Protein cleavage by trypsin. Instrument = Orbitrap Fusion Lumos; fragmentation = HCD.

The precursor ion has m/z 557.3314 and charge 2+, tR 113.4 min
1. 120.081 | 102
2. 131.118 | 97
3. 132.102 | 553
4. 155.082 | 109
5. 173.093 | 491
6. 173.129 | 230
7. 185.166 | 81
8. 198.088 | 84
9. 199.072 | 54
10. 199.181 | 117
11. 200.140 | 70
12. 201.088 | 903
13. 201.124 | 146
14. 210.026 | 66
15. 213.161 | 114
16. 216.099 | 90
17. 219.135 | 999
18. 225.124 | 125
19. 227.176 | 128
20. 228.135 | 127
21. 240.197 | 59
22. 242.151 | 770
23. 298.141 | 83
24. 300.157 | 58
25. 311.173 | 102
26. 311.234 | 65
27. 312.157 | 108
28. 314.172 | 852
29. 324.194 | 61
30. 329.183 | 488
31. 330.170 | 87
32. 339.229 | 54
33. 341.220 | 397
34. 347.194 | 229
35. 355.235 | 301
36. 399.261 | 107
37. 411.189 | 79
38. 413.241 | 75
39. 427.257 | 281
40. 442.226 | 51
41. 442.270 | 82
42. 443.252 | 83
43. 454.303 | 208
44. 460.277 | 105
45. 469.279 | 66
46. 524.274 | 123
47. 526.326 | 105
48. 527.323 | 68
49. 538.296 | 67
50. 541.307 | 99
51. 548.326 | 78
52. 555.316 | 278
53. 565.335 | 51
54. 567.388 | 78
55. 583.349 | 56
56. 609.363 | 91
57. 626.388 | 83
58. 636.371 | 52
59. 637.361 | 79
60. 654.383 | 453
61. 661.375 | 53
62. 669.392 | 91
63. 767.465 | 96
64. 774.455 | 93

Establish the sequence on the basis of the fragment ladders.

Precursor (2+) at m/z 557.3314: neutral mass 1112.648 Da.

y ladder (C-terminus first), start = water + proton (19.018):
y1 132.102: +113.084 = L/I
y2 219.135: +87.033 = S
y3 347.194: +128.059 = Q
y4 460.277: +113.083 = L/I
Subtract the last y ion from the whole peptide (MH+): 653.38 = a stretch that the mass alone does not identify

b series read N-terminus first; origin at a proton (1.007):
b2 201.088: +200.081 = a gap that may be A + E (this step gives no order)
b3 314.172: +113.084 = L/I
b4 427.257: +113.085 = L/I
b5 555.316: +128.059 = Q
b6 654.383: +99.067 = V
b7 767.465: +113.082 = L/I
From: last b ion; to: whole peptide (MH+ - H2O); difference: 328.18 = a stretch that the mass alone does not identify

What the steps support is <gap 200.081>LLQVLQSL; they leave the rest open. Each L may be isoleucine.

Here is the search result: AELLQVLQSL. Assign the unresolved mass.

Gap 200.081 -> AE (200.080)
Total: 1112.644 Da calculated, 1112.648 Da from the precursor.

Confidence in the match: almost certain
Assigned peaks: 132.102 -> y1; 219.135 -> y2; 347.194 -> y3; 460.277 -> y4; 201.088 -> b2; 314.172 -> b3; 427.257 -> b4; 555.316 -> b5; 654.383 -> b6; 767.465 -> b7; 201.124 -> y2-H2O; 329.183 -> y3-H2O; 330.170 -> y3-NH3; 442.270 -> y4-H2O; 443.252 -> y4-NH3; 669.392 -> y6-H2O; 636.371 -> b6-H2O; 637.361 -> b6-NH3; 173.093 -> a2; 399.261 -> a4; 527.323 -> a5; 626.388 -> a6; 548.326 -> p-H2O^2; 185.166 -> int. VL-CO; 198.088 -> int. QS-H2O; 199.181 -> int. LL-CO; 200.140 -> int. QV-CO; 213.161 -> int. VL; 216.099 -> int. QS; 227.176 -> int. LL; 228.135 -> int. QV; 242.151 -> int. LQ; 341.220 -> int. LQV; 355.235 -> int. LLQ; 454.303 -> int. LLQV; 469.279 -> int. QVLQ